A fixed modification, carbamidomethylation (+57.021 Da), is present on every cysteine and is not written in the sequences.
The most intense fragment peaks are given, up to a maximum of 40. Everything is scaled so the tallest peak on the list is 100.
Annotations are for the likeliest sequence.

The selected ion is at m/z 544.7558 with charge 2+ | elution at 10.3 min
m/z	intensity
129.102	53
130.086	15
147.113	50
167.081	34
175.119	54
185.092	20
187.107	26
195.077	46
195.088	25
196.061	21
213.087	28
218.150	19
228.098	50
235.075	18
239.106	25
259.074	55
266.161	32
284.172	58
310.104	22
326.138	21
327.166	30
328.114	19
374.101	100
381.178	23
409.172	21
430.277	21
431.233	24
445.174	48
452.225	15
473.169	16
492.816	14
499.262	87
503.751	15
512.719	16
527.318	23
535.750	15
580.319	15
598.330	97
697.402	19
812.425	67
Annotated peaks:
- y1-18, 129.102
- y1-17, 130.086
- y1, 147.113
- VS internal, 187.107
- b2-64, 213.087
- b2-18, 259.074
- y2-18, 266.161
- y2, 284.172
- b3-64, 328.114
- b3-18, 374.101
- VSQH internal, 452.225
- b4-18, 473.169
- y4, 499.262
- precursor-18^2+, 535.750
- y5-18, 580.319
- y5, 598.330
- y6, 697.402
- y7, 812.425
Ranking:
#1 EM(+15.99)DVVSQHK 99%
Modifications: oxidation on M2 | Theoretical neutral mass: 1087.4968 Da | Mass error: +0.2 ppm | Share of listed intensity explained: 57% | Protein match: Stalled ribosome sensor GCN1 (GCN1, Q92616) | Neutral mass: 1087.497 Da | Residues the ladder does not order: E1-M2, S6-Q7

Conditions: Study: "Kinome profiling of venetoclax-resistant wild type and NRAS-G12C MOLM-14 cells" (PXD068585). Sample origin: Homo sapiens. Conditions of this sample: strain: MOLM-14; material: cells; genotype: NRAS G12C; extract: multiplexed kinase inhibitor bead enrichment. Protease: trypsin. Acquired on Q Exactive HF with HCD.